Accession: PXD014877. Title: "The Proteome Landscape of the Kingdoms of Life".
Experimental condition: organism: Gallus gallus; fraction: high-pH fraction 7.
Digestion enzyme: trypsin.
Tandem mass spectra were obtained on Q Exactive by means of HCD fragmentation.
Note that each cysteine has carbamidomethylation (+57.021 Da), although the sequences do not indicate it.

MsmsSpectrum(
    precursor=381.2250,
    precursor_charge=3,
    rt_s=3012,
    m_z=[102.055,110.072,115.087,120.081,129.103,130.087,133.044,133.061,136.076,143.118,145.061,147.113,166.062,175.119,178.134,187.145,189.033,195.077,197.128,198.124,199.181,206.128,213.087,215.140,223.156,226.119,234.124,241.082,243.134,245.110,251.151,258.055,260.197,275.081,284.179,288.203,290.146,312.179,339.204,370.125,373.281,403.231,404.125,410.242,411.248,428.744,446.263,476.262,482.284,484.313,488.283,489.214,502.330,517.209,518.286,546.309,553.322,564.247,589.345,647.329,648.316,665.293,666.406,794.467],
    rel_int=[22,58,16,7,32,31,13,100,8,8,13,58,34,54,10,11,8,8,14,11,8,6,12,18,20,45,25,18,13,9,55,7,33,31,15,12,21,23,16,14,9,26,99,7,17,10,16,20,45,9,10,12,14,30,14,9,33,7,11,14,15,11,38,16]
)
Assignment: LHPQLAAVHR [near certain]
PTMs: none
Theoretical neutral mass: 1140.6516 Da
Error: +1.4 ppm
Explained intensity: 31%
Cleavages seen: 8 of 9
Order taken from the database: L1-H2
Peaks accounted for:
175.119,y1
312.179,y2
411.248,y3
206.128,y3++
482.284,y4
553.322,y5
666.406,y6
794.467,y7
446.263,y8++
251.151,b2
476.262,b4
589.345,b5
223.156,a2
339.204,int. PQL
410.242,int. PQLA
110.072,immonium H